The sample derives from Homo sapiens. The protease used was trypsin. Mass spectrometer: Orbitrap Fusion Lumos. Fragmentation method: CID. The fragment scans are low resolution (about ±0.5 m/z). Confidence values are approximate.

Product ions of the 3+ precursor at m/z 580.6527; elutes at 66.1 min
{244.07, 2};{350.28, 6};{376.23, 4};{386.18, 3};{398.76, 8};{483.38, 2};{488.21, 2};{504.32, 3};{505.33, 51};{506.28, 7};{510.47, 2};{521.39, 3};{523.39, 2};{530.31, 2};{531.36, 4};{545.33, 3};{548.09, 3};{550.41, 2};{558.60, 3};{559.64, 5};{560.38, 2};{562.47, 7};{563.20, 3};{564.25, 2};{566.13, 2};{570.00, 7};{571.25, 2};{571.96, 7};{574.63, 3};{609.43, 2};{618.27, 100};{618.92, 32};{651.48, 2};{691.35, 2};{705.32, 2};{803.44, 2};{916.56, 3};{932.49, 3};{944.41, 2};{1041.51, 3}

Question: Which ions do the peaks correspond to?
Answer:
531.36	y4
944.41	y8
1041.51	y9
521.39	y9(2+)
570.00	y10(2+)
618.27	y11(2+)
505.33	b2
350.28	b4(2+)
398.76	b5(2+)
504.32	b7(2+)
548.09	b8(2+)
488.21	b2-17
506.28	b2 M+1

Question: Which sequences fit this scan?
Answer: FK(tmt)PPPPNSDIGWR
Probability: 99%